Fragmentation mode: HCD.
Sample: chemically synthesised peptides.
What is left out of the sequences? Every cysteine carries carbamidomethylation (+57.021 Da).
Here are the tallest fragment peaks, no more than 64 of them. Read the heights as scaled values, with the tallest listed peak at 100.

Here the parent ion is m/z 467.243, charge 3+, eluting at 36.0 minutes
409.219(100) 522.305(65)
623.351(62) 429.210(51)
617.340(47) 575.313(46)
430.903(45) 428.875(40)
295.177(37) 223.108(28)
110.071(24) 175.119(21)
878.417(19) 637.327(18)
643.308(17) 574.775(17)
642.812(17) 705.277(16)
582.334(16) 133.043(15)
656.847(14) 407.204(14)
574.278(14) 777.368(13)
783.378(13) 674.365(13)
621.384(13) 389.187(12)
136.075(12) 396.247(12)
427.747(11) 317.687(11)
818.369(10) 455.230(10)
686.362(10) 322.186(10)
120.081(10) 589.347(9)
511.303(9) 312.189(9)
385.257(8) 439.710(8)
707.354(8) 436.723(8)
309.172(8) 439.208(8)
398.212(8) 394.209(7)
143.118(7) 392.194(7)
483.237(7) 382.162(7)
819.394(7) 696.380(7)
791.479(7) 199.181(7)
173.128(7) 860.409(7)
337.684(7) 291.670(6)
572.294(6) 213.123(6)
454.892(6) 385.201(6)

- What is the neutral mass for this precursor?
  Neutral mass: 1398.707 Da; formula: (m/z − 1.00728) × 3.

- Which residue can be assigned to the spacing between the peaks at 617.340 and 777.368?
  The gap equals 160.028 and corresponds to cysteine (C) with carbamidomethylation, which has a residue mass of 160.031.

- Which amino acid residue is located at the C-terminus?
  That is arginine (R).

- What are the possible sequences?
  * SYRPLCTLSFR | firm

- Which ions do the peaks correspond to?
  y1 +R = 175.119 | y2 +F = 322.186 | y3 +S = 409.219 | y4 +L = 522.305 | y5 +T = 623.351 | y6 +C = 783.378 | y6(2+) = 392.194 | y9(2+) +RPL = 575.313 | y10(2+) +Y = 656.847 | b3 +SYR = 407.204 | b5 +PL = 617.340 | b5(2+) = 309.172 | b6 +C = 777.368 | b6(2+) = 389.187 | b7 +T = 878.417 | b7(2+) = 439.710 | b7-H2O = 860.409 | a2 = 223.108 | a5 = 589.347 | imm(F) = 120.081 | imm(C(cam)) = 133.043 | imm(Y) = 136.075